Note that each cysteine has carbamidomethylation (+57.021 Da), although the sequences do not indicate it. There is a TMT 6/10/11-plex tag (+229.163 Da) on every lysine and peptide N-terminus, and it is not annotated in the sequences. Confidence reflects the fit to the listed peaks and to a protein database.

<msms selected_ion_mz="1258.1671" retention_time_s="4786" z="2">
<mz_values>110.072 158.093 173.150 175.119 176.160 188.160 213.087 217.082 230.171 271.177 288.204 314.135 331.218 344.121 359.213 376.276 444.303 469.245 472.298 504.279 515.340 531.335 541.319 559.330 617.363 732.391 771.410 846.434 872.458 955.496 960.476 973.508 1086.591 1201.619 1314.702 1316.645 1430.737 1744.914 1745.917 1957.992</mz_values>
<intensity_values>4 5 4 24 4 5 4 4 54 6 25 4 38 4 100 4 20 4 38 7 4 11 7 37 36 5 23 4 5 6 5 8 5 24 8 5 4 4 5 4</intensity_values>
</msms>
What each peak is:
| m/z | ion |
|---|---|
| 158.093 | y1-NH3 |
| 175.119 | y1 |
| 213.087 | internal PD |
| 217.082 | internal DT |
| 230.171 | whole tag |
| 271.177 | y2-NH3 |
| 288.204 | y2 |
| 314.135 | internal PDT |
| 331.218 | a1 |
| 344.121 | internal NND |
| 359.213 | b1 |
| 444.303 | a2 |
| 472.298 | b2 |
| 504.279 | y4 |
| 531.335 | a3 |
| 541.319 | b3-H2O |
| 559.330 | b3 |
| 617.363 | y5 |
| 732.391 | y6 |
| 771.410 | b5 |
| 846.434 | y7 |
| 872.458 | b6 |
| 955.496 | b7-H2O |
| 960.476 | y8 |
| 973.508 | b7 |
| 1086.591 | b8 |
| 1201.619 | y10 |
| 1314.702 | b10 |
| 1316.645 | y11 |
| 1744.914 | y15 |
| 1745.917 | y15 13C |
Candidates, best first:
  EISPDTTLLDLQNNDISELR	almost certain
PTMs: only the fixed ones; Formula: C104[13C]4H180N27[15N]O40; Calculated mass: 2514.3016 Da; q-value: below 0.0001; Protein's organism: Mus musculus; Residues the ladder does not order: P4-D5, L11-Q12, S17-E18

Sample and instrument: Sample source (organism): Mus musculus. Sample details: material: skeletal muscle. The sample was digested using trypsin. Mass spectrometer: Q Exactive HF.